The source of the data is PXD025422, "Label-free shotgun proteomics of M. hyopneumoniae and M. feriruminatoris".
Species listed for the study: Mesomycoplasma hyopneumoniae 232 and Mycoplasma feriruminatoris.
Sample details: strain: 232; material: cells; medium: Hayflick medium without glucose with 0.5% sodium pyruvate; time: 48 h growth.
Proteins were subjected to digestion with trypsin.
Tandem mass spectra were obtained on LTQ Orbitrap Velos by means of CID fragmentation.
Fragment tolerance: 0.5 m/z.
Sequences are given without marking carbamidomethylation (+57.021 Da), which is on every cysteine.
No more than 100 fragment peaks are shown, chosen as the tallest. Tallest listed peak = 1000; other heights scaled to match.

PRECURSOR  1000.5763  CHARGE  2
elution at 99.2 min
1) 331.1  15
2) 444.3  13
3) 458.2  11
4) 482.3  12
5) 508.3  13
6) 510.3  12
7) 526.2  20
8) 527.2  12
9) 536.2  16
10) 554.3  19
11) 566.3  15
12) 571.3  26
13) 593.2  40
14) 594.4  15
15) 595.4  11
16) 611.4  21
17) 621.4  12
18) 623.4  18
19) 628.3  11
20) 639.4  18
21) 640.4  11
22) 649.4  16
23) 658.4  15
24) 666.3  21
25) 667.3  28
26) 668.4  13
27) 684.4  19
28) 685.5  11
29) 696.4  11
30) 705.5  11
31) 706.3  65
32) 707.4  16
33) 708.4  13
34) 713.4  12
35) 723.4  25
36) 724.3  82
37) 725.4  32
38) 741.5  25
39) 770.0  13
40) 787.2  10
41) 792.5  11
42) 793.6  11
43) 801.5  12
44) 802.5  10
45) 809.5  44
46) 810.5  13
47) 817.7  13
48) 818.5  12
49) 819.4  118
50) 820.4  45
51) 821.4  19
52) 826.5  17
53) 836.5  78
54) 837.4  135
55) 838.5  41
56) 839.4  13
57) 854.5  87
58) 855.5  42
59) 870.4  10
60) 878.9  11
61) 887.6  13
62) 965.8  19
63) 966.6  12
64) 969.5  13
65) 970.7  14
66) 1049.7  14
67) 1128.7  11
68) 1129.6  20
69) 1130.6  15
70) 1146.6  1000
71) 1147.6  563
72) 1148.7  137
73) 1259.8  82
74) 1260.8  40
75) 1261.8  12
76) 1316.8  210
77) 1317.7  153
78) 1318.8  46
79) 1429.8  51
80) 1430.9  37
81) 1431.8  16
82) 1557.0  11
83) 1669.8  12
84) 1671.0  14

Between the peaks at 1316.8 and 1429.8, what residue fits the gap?
Observed 113.0, residue mass 113.1, matched to leucine or isoleucine (L/I).

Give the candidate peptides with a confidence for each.
LLTNELGLPNNYTIIALK, firm

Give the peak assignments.
571.3 → b5
666.3 → b6-H2O
667.3 → b6-NH3
668.4 → b6-NH3 M+1
706.3 → y13-H2O++
723.4 → b7-H2O
724.3 → b7-NH3
725.4 → b7-NH3 M+1
741.5 → b7
836.5 → b8-H2O
837.4 → b8-NH3
838.5 → b8-NH3 M+1
854.5 → b8
855.5 → b8 M+1
1129.6 → y10-NH3
1130.6 → y10-NH3 M+1
1146.6 → y10
1147.6 → y10 M+1
1259.8 → y11
1260.8 → y11 M+1
1316.8 → y12
1317.7 → y12 M+1
1429.8 → y13
1430.9 → y13 M+1

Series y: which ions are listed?
y10, y11, y12 and y13.

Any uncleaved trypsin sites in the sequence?
No, none.

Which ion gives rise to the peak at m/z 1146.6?
The identity of the m/z 1146.6 peak is y10: the last 10 residues (PNNYTIIALK), charge 1+.